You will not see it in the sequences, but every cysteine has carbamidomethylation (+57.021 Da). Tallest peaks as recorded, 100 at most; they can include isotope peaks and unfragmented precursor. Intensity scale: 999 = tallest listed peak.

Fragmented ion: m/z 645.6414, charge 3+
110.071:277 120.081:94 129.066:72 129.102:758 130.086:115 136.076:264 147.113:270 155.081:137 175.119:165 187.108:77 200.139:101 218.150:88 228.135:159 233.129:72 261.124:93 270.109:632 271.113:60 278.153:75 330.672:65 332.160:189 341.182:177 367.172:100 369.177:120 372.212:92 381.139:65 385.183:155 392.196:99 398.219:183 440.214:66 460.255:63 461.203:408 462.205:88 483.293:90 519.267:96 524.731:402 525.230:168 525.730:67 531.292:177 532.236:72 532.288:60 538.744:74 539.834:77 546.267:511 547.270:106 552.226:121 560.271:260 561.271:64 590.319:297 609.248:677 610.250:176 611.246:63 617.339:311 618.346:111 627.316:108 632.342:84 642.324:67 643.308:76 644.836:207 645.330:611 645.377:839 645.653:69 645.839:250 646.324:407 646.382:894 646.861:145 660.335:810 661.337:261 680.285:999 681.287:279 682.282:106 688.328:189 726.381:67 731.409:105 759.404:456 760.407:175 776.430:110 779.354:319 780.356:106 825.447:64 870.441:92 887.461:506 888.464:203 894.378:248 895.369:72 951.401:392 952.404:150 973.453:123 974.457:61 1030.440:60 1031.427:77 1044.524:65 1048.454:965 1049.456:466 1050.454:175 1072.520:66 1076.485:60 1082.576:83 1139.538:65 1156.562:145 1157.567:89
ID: KAPYAEVQPGDVAGCNMK (confident)
Calculated monoisotopic mass: 1933.9026 Da
Precursor error: -0.1 ppm
Backbone bonds with an ion: 15 of 17
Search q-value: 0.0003
Precursor neutral mass: 1933.902 Da
Assigned peaks:
int. AG 129.066
y1-H2O 129.102
y1-NH3 130.086
immonium Y 136.076
y1 147.113
int. PG 155.081
b2 200.139
int. VQ 228.135
y2-NH3 261.124
int. PGD 270.109
int. PGD M+1 271.113
y2 278.153
b6^2 330.672
int. APY 332.160
int. PGDV 369.177
y3 392.196
int. PGDVA 440.214
b4 460.255
int. PYAE 461.203
int. PYAE M+1 462.205
y10^2 524.731
y10^2 M+1 525.230
y10^2 M+2 525.730
b5 531.292
y4 552.226
int. PYAEV 560.271
int. PYAEV M+1 561.271
y5 609.248
y5 M+1 610.250
a6 632.342
b6-H2O 642.324
b6-NH3 643.308
b6 660.335
b6 M+1 661.337
y6 680.285
y6 M+1 681.287
int. PYAEVQ 688.328
a7 731.409
b7 759.404
b7 M+1 760.407
y7 779.354
y7 M+1 780.356
b8-NH3 870.441
b8 887.461
b8 M+1 888.464
y8 894.378
y9 951.401
y9 M+1 952.404
y10-H2O 1030.440
y10-NH3 1031.427
y10 1048.454
y10 M+1 1049.456
y10 M+2 1050.454
b11-NH3 1139.538
b11 1156.562
b11 M+1 1157.567

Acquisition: The protease used was trypsin. Recorded with HCD fragmentation (instrument: Orbitrap Exploris 480).